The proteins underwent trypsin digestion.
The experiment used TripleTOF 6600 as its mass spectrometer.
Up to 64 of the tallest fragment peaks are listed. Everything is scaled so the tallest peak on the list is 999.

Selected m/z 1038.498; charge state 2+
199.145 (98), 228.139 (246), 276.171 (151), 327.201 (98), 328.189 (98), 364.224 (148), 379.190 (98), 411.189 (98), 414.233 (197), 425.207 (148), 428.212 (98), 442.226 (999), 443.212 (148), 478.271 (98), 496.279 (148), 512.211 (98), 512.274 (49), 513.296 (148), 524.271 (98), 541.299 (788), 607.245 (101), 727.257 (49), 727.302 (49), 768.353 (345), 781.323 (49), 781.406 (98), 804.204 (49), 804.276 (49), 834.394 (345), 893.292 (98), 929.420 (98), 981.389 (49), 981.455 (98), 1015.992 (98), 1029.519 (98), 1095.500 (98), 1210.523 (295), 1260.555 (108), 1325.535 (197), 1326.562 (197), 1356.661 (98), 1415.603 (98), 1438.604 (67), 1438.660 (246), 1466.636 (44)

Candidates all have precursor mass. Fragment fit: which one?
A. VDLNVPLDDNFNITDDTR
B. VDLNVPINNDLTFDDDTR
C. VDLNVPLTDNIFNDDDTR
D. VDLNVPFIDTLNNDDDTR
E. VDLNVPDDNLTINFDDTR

A
b and y ions matched: 12 for A, 7 for B, 7 for C, 6 for D and 7 for E.

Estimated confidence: confident, 99%
Fragment annotation: y2 (276.171); y7 (834.394); y8 (981.455); y9 (1095.500); y10 (1210.523); y11 (1325.535); y12 (1438.660); y13++ (768.353); b3 (328.189); b4 (442.226); b5 (541.299); b12 (1356.661); b4-NH3 (425.207); b5-NH3 (524.271); a4 (414.233); int(LNV) (327.201)